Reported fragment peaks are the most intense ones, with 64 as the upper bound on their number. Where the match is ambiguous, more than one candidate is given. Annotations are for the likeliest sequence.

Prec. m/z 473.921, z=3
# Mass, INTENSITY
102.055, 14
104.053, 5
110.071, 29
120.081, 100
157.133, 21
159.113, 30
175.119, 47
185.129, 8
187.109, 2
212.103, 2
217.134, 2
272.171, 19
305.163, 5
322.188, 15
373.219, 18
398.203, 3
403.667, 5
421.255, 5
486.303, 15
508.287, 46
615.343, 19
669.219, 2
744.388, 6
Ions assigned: y1 +R = 175.12; y2 +P = 272.17; y3 +T = 373.22; y4 +L = 486.30; y5 +E = 615.34; y6 +E = 744.39; b2 +SV = 187.11; b4-H2O = 398.20; a2 = 159.11; immonium E = 102.06; immonium F = 120.08
ID: SVQTLFEELTPR
Confidence: 99%
Calculated mass: 1418.7405 Da; Cleavages seen: 7 of 11; Observed mass: 1418.741 Da; Order taken from the database: S1-V2, Q3-F6

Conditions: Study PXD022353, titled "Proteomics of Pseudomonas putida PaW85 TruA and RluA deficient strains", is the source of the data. In terms of species, the sample is from Pseudomonas putida KT2440. Experimental condition: strain: PaW85 (KT2440 isogenic); material: whole cells; genotype: truA deletion; medium: M9 glucose + casamino acids; time: mid-log phase. The sample was digested using trypsin. Mass spectrometer used: LTQ Orbitrap XL.